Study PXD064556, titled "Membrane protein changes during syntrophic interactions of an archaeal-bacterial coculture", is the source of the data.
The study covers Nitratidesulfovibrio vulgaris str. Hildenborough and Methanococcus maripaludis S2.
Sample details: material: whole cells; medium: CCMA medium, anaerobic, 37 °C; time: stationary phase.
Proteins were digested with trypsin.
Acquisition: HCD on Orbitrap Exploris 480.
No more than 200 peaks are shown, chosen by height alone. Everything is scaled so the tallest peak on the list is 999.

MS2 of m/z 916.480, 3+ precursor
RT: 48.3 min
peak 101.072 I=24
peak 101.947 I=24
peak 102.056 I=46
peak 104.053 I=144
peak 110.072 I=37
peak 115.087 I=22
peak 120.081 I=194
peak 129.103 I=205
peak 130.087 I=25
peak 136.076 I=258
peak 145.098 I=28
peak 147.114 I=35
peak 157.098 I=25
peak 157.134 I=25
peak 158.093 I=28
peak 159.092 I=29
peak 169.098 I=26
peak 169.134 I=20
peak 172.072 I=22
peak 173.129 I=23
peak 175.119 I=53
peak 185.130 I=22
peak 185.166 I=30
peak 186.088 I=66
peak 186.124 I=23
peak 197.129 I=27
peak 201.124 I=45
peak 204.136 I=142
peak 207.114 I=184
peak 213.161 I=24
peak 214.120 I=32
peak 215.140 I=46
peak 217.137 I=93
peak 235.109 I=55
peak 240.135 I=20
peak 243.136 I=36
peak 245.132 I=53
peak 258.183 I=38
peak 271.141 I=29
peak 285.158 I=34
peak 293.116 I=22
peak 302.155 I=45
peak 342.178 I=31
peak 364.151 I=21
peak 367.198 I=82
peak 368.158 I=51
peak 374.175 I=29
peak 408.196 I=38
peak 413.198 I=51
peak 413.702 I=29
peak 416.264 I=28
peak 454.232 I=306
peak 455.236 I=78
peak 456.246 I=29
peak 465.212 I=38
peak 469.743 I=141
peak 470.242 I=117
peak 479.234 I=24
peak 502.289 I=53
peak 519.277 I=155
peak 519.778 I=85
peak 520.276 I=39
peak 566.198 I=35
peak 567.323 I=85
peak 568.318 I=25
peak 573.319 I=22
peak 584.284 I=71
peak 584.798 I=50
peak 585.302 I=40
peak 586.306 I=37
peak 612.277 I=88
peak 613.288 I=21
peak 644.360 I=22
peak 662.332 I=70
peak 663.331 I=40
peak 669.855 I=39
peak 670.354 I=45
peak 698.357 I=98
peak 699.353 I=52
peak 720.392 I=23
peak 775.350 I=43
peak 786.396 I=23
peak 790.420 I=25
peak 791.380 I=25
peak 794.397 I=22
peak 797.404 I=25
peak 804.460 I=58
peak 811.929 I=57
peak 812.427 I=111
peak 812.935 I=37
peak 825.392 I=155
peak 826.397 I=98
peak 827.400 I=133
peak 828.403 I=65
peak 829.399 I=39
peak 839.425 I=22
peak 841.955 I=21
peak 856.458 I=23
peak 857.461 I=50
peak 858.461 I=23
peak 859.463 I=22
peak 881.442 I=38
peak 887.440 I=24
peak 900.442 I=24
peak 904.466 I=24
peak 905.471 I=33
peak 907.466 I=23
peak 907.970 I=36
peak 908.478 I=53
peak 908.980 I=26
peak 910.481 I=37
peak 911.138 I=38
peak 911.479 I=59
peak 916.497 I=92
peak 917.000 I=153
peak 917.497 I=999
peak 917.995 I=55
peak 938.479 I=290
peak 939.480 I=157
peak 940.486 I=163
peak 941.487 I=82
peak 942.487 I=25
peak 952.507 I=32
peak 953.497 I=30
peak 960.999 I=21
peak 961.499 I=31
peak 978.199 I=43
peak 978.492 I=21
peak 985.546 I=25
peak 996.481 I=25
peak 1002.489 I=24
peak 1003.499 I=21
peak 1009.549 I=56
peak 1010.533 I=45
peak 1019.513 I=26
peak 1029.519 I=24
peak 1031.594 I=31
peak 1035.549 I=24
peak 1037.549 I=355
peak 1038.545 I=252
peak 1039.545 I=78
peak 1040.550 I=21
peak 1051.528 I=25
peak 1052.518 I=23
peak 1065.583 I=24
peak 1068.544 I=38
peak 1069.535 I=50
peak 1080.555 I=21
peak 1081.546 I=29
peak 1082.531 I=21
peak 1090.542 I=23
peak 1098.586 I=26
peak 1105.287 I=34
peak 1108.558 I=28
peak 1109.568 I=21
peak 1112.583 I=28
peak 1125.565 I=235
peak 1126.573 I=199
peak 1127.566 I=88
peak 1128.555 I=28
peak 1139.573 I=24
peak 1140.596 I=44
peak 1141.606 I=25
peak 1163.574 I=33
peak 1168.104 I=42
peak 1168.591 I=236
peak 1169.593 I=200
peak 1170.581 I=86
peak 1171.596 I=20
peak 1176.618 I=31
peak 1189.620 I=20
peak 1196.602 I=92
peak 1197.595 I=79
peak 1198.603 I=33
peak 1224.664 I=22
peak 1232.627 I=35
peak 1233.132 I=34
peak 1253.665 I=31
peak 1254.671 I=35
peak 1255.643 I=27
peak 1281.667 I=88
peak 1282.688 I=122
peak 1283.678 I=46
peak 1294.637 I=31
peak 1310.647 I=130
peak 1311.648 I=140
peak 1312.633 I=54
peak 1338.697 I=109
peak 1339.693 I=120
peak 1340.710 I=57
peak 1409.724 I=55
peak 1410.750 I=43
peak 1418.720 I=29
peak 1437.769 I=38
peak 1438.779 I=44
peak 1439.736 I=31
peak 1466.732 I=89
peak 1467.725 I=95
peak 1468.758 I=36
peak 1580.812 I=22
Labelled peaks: 101.072 is immonium Q; 102.056 is immonium E; 104.053 is immonium M; 129.103 is y1-H2O; 130.087 is y1-NH3; 136.076 is immonium Y; 147.114 is y1; 157.098 is internal GV; 158.093 is internal NA-CO; 173.129 is internal IS-CO; 185.166 is internal LV-CO; 186.088 is internal NA; 186.124 is y2-H2O; 201.124 is internal IS; 204.136 is y2; 207.114 is internal AY-CO; 213.161 is internal LV; 214.120 is internal VN; 215.140 is internal LE-CO; 217.137 is internal ML-CO; 235.109 is internal AY; 243.136 is internal LE; 245.132 is internal ML; 271.141 is internal GVN; 285.158 is internal VNA; 293.116 is internal YE; 302.155 is internal MLG; 342.178 is internal GVNA; 364.151 is internal AYE; 367.198 is y3; 374.175 is internal LEM; 413.198 is b7 2+; 413.702 is b7 2+ isotope; 454.232 is y4; 455.236 is y4 isotope; 469.743 is b8 2+; 470.242 is b8 2+ isotope; 519.277 is b9 2+; 519.778 is b9 2+ isotope; 520.276 is b9 2+ 2nd isotope; 567.323 is y5; 584.798 is b10 2+; 585.302 is b10 2+ isotope; 662.332 is b6; 663.331 is b6 isotope; 669.855 is b12 2+; 670.354 is b12 2+ isotope; 698.357 is y6; 790.420 is y15 2+; 797.404 is a7; 811.929 is b15 2+; 812.427 is b15 2+ isotope; 812.935 is b15 2+ 2nd isotope; 825.392 is b7; 826.397 is b7 isotope; 827.400 is y7; 828.403 is y7 isotope; 829.399 is y7 2nd isotope; 904.466 is b17 2+; 905.471 is y17 2+; 910.481 is p-H2O 3+; 938.479 is b8; 939.480 is b8 isotope; 940.486 is y8; 941.487 is y8 isotope; 942.487 is y8 2nd isotope; 952.507 is b18-NH3 2+; 953.497 is y18-NH3 2+; 960.999 is b18 2+; 961.499 is b18 2+ isotope; 1009.549 is a9; 1037.549 is b9; 1038.545 is b9 isotope; 1039.545 is b9 2nd isotope; 1040.550 is b9 3rd isotope; 1051.528 is y9-NH3; 1068.544 is y9; 1082.531 is b20-NH3 2+; 1125.565 is y10; 1126.573 is y10 isotope; 1140.596 is a10; 1141.606 is a10 isotope; 1168.591 is b10; 1169.593 is b10 isotope; 1196.602 is y11; 1197.595 is y11 isotope; 1198.603 is y11 2nd isotope; 1281.667 is b11; 1310.647 is y12; 1311.648 is y12 isotope; 1338.697 is b12; 1339.693 is b12 isotope; 1409.724 is y13; 1437.769 is b13; 1438.779 is b13 isotope; 1466.732 is y14; 1467.725 is y14 isotope
Best candidate: ARAAYEYLVMLGVNAGQLEMISYGK
P(correct): 90%
PTMs: none | Formula: C123H195N31O36S2 | Theoretical neutral mass: 2746.3822 Da | Share of listed intensity explained: 62% | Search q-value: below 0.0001 | Protein: Peptidoglycan-associated lipoprotein (pal, Q726K3) | Residues: 118-142 | Observed mass: 2746.418 Da | Order taken from the database: A1-E6